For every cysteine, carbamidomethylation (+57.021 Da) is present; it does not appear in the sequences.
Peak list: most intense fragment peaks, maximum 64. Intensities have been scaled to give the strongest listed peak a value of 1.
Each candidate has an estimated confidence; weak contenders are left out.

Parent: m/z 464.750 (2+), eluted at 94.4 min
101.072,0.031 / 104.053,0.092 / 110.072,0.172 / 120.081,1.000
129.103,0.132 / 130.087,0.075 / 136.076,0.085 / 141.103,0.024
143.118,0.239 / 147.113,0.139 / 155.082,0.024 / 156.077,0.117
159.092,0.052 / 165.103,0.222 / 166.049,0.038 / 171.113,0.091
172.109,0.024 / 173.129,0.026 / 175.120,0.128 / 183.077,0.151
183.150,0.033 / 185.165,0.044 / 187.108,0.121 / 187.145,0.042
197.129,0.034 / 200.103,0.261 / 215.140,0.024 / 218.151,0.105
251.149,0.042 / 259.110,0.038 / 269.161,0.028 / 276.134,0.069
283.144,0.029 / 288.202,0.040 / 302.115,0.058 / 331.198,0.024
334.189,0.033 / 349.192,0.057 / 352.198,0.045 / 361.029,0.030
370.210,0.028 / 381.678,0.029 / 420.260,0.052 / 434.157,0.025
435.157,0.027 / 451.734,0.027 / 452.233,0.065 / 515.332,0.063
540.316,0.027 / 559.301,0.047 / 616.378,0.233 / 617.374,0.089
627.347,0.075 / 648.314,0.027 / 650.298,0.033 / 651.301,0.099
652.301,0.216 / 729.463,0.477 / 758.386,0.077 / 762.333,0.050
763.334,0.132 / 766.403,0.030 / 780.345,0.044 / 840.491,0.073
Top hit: AVMSGLTLH
Probability correct: 85%
Other candidates: none of these (confidence 15%)
Explained intensity: 17%; Cleavages seen: 6 of 8; Taxon: Gallus gallus; Neutral mass: 927.485 Da; Cleavage: one end was not made by the enzyme
Assigned peaks: 104.05: Imm-M | 110.07: Imm-H | 143.12: a2 | 156.08: y1 | 171.11: b2 | 251.15: y2-H2O | 269.16: y2 | 352.20: y3-H2O | 370.21: y3 | 540.32: y5 | 627.35: y6 | 758.39: y7

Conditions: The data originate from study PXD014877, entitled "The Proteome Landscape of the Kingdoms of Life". Recorded for this sample: organism: Gallus gallus; fraction: high-pH fraction 7. Protein digestion was performed with trypsin. The peptide ions were fragmented by HCD; the mass spectrometer was Q Exactive.